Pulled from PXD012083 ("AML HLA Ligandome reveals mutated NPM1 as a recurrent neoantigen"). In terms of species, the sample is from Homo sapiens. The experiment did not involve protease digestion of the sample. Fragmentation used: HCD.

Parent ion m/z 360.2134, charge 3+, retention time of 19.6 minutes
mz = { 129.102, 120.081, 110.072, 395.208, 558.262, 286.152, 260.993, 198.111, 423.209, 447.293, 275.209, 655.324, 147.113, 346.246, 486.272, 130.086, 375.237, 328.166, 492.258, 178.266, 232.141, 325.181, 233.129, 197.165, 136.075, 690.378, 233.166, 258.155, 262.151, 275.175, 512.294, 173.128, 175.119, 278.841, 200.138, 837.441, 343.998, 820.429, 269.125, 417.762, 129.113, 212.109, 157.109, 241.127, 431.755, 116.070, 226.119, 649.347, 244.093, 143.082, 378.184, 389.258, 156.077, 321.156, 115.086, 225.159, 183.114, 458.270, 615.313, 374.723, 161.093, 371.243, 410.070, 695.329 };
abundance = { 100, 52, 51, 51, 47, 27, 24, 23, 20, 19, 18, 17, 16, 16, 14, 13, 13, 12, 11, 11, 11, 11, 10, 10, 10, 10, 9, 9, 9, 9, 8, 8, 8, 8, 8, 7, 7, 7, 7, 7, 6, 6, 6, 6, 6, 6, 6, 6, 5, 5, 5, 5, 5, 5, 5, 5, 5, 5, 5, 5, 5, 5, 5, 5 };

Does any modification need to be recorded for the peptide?
No, none.

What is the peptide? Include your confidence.
1. KLFNETAKK - 0.99

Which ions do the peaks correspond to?
120.081	Imm-F
129.102	y1-H2O
130.086	y1-NH3
147.113	y1
225.159	b2-NH3
275.209	y2
346.246	y3
371.243	b3-H2O
389.258	b3
447.293	y4
486.272	b4-NH3
615.313	b5-NH3
690.378	y6
820.429	y7-NH3
837.441	y7

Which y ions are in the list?
y1, y2, y3, y4, y6 and y7.

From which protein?
Small kinetochore-associated protein (KNSTRN, Q9Y448), residues 260 to 268.

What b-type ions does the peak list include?
b3.

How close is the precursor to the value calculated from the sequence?
The error is +0.1 ppm relative to the theoretical m/z of 360.2134.